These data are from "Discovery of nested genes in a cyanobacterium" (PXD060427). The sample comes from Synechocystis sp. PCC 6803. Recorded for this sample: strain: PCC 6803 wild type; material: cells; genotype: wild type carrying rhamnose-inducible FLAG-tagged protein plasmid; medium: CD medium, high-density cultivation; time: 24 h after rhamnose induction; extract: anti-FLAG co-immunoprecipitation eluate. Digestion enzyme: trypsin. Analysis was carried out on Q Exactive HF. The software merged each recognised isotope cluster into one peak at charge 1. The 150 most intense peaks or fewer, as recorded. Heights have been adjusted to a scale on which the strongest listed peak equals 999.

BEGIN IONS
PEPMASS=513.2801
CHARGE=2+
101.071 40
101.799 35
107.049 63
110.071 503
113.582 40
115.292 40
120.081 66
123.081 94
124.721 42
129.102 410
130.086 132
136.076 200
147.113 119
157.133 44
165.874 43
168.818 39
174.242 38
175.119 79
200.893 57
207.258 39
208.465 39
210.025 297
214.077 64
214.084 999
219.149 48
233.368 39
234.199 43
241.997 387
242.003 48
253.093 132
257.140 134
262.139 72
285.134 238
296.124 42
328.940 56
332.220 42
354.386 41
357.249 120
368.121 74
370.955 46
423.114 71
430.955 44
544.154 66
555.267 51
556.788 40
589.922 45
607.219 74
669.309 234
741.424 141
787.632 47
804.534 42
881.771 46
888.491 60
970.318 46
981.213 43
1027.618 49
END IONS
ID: HFVNGNPLK 99%
Molecular formula: C47H72N14O12
Theoretical neutral mass: 1024.5454 Da
Precursor mass error: +0.2 ppm
Bond coverage: 5 of 8
From protein: Peptide methionine sulfoxide reductase MsrA 1 (msrA1, P72622)
Protein positions: 33-41
Protein's organism: Synechocystis sp.
Observed mass: 1024.546 Da
Order not shown by the fragments: V3-G5, P7-L8
Ions assigned: 110.07 immonium H, 129.10 y1-H2O, 285.13 b2, 669.31 b6, 741.42 y7, 257.14 a2, 130.09 y1-NH3, 357.25 y3, 147.11 y1, 120.08 immonium F, 888.49 y8, 555.27 b5